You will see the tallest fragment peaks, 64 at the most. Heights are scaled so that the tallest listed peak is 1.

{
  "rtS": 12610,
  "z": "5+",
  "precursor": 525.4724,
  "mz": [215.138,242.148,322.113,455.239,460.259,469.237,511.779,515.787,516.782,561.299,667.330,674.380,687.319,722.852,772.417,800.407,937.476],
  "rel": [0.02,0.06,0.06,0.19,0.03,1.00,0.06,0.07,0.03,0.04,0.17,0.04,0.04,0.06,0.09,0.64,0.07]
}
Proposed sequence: RMPSGGTIHIEEIQDQVELALMR
ID confidence: low, 60%
Observed mass: 2622.326 Da
What each peak is: [(215.14, "TI internal"), (242.15, "IQ internal"), (469.24, "b9^2"), (516.78, "b10-18^2"), (687.32, "b7"), (772.42, "a8"), (800.41, "b8"), (937.48, "b9")]

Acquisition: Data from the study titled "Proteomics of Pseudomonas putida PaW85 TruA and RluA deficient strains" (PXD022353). Source species: Pseudomonas putida KT2440. Sample conditions: strain: PaW85 (KT2440 isogenic); material: whole cells; genotype: rluA deletion; medium: M9 glucose + casamino acids; time: mid-log phase. Protease for the digest: trypsin. Spectra were acquired on LTQ Orbitrap XL.